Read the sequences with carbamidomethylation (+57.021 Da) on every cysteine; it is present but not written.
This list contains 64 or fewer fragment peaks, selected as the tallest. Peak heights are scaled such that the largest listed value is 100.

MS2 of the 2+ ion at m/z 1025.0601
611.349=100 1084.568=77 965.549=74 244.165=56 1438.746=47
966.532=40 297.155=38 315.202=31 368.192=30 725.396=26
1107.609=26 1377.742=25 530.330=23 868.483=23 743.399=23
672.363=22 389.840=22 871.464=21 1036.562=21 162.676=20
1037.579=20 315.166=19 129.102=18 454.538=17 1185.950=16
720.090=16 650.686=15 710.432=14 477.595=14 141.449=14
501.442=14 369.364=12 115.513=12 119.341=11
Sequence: AKDQTKAQAAAPASVPAQAPK (near certain)
Monoisotopic mass: 2048.1015 Da
Precursor mass error: +2.0 ppm
Matched intensity: 71%
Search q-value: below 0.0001
Species: Homo sapiens
Neutral mass: 2048.106 Da
Order taken from the database: A1-D3, Q4-K6, A13-V15, P16-Q18, P20-K21
Fragment matches: 129.102 is y1-H2O | 244.165 is y2 | 297.155 is b3-H2O | 315.166 is b3 | 315.202 is y3 | 368.192 is internal PAQA | 611.349 is y6 | 672.363 is b6 | 725.396 is b7-H2O | 743.399 is b7 | 868.483 is y9 | 871.464 is b8 | 965.549 is y10 | 1036.562 is y11 | 1084.568 is b11 | 1107.609 is y12 | 1377.742 is y15 | 1438.746 is b15

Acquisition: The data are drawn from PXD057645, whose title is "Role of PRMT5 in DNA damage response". Sample from Homo sapiens. Experimental condition: treatment: untreated. Digestion protease: trypsin. Spectra were recorded on Orbitrap Exploris 240 using HCD fragmentation.